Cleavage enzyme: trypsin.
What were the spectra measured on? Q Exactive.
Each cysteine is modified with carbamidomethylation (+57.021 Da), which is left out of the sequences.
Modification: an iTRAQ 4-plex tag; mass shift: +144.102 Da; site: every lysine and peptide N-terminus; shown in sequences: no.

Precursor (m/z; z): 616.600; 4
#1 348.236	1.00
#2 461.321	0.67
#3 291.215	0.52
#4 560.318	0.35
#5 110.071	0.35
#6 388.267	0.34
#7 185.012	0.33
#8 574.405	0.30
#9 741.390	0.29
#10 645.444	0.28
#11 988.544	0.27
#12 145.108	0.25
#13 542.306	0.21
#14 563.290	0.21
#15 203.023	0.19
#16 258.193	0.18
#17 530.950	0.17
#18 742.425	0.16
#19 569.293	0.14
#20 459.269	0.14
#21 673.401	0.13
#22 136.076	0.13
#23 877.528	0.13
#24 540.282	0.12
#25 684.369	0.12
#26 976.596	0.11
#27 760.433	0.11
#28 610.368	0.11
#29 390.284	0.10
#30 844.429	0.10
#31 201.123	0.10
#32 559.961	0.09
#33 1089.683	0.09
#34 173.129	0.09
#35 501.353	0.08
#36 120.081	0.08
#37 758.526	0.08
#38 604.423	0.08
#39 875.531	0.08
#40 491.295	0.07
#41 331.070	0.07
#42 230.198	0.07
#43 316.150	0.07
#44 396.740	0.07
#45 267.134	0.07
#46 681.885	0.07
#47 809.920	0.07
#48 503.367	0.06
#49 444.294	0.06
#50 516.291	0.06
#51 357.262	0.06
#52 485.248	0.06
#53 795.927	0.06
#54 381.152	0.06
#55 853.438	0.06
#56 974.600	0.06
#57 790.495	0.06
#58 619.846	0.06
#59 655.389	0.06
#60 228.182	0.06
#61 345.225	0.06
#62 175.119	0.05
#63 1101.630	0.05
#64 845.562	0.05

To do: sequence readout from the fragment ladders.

The precursor has m/z 616.600 and charge 4+, which gives a neutral mass of 2462.371 Da.

y ions, from the C-terminus, starting at water plus a proton (19.018):
y1 291.215: +272.197 = K(+144.10)
y2 348.236: +57.021 = G
y3 461.321: +113.085 = L/I
y4 574.405: +113.084 = L/I
y5 645.444: +71.039 = A
y6 758.526: +113.082 = L/I
y7 845.562: +87.036 = S
Between the last y ion and the whole peptide (MH+): 1617.82 = a gap that this step does not resolve

Start at 1.007 (a proton) and follow the b series from the N-terminus:
b1 258.193: +257.186 = L/I with the terminal +144.10
b2 345.225: +87.032 = S
b3 459.269: +114.044 = N
b4 560.318: +101.049 = T
b5 673.401: +113.083 = L/I
b6 760.433: +87.032 = S
b8 988.544: +228.111 = a gap that could be D + L/I, or E + V, or M + P
b9 1101.630: +113.086 = L/I

Given the precursor mass, the b ion at 1101.630 and the y ion at 845.562 break bonds that are 517.19 apart: a gap that this step does not resolve

Result: LSNTLS[gap 228.111]L[gap 517.19]SLALLGK, incomplete where a mass is shown. Any L could be I.

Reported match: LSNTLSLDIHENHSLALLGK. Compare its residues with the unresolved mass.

228.111 Da is LD, whose residues add up to 228.111.
517.19 Da is HENH, whose residues add up to 517.203.
Whole peptide: calculated 2462.374 Da, measured 2462.371.

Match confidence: 99%
Ions assigned: 348.236 -> y2, 461.321 -> y3, 291.215 -> y1, 560.318 -> b4, 110.071 -> immonium H, 574.405 -> y4, 741.390 -> b12++, 645.444 -> y5, 988.544 -> b8, 145.108 -> intact tag, 542.306 -> b4-H2O, 258.193 -> b1, 742.425 -> b6-H2O, 569.293 -> b14+++, 459.269 -> b3, 673.401 -> b5, 540.282 -> b13+++, 684.369 -> b11++, 760.433 -> b6, 844.429 -> b14-H2O++, 201.123 -> int. LS, 173.129 -> int. LS-CO, 758.526 -> y6, 230.198 -> a1, 316.150 -> int. SLD, 681.885 -> y11++, 809.920 -> b13++, 444.294 -> y3-NH3, 381.152 -> int. HEN, 853.438 -> b14++, 619.846 -> b10++, 655.389 -> b5-H2O, 345.225 -> b2, 1101.630 -> b9, 845.562 -> y7